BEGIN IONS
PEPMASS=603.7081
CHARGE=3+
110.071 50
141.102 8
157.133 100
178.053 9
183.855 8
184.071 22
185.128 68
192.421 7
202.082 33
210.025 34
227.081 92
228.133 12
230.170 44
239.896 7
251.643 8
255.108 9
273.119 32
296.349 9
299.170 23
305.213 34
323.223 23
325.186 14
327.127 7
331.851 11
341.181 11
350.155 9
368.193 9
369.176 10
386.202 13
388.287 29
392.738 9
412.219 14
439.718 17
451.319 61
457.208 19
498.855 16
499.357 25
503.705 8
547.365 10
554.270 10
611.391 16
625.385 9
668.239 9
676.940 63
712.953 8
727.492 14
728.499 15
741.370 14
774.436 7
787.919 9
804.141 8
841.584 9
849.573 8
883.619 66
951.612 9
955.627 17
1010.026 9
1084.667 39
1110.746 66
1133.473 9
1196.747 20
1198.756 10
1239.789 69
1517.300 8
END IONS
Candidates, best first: {"ALNSALENIK(tmtpro)K(tmtpro)": 0.99}
Formula: C68[13C]14H143N17[15N]4O23; Calculated mass: 1808.1017 Da; Precursor mass error: +0.4 ppm; Bond coverage: 9 of 10; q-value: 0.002; Precursor neutral mass: 1808.102 Da; Order not fixed by the main ion series: A1-L2
Fragment ions: 157.13 -> a2, 184.07 -> int. NS-18, 185.13 -> b2, 202.08 -> int. NS, 228.13 -> int. LN, 255.11 -> int. NSA-18, 273.12 -> int. NSA, 299.17 -> b3, 305.21 -> whole tag, 368.19 -> b4-18, 369.18 -> b4-17, 386.20 -> b4, 451.32 -> y1, 498.86 -> y3^2, 547.37 -> y4-17^2, 611.39 -> y5-18^2, 676.94 -> y6^2, 883.62 -> y2, 1110.75 -> y4, 1239.79 -> y5

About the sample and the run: Proteins were cut into peptides with trypsin. The spectra were recorded on Orbitrap Exploris 480. These are deconvoluted peaks, so an ion of higher charge, the precursor included, can appear at its 1+ m/z.